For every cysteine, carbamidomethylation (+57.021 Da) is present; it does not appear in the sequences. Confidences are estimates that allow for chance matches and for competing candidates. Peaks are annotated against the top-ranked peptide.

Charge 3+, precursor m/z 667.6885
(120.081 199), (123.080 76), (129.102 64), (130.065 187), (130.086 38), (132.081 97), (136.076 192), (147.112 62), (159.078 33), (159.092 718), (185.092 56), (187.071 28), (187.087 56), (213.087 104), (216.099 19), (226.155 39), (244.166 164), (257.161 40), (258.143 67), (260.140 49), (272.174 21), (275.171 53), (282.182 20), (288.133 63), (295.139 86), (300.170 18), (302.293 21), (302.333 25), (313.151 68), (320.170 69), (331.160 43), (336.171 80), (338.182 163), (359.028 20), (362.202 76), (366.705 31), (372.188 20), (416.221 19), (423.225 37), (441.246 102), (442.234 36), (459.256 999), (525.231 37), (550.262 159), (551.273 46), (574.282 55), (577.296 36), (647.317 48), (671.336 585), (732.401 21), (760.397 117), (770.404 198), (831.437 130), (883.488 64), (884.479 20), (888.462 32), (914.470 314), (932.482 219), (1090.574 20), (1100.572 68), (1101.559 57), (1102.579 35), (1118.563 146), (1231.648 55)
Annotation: y1-H2O (129.102); y1-NH3 (130.086); y1 (147.112); Imm-W (159.092); internal-PS (185.092); internal-PD (213.087); internal-SQ (216.099); y2-H2O (257.161); y2-NH3 (258.143); internal-TW-CO (260.140); internal-WL-CO (272.174); y2 (275.171); internal-PIA (282.182); internal-TW (288.133); internal-PSQ-H2O (295.139); internal-WL (300.170); internal-PSQ (313.151); b3-H2O (320.170); y6²⁺ (336.171); b3 (338.182); y3 (362.202); b8²⁺ (416.221); internal-PDPI (423.225); y4-H2O (441.246); y4-NH3 (442.234); y4 (459.256); internal-PDPSQ (525.231); b5 (550.262); y5 (574.282); y10-NH3²⁺ (577.296); b6 (647.317); y6 (671.336); a7 (732.401); b7 (760.397); y7 (770.404); b8 (831.437); y8 (883.488); b9-H2O (914.470); b9 (932.482); a10 (1090.574); b10 (1118.563); b11 (1231.648)
Candidate: SLHPDPIATWLVPDPSQK
Confidence: 99%
PTMs: none | Chemical formula: C92H141N23O27 | Monoisotopic mass: 2000.0367 Da | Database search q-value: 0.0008 | Protein: Osteopontin (Spp1, P10923) | Location: 33-50 | Observed mass: 2000.044 Da | Order taken from the database: S1-H3, P4-D5

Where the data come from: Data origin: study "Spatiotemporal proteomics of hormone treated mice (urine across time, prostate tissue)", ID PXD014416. The sample analysed here came from Mus musculus. Experimental condition: material: urine; treatment: untreated (before hormone pellet); time: 0 weeks. The digest was prepared with trypsin. Run on Q Exactive, fragmented with HCD.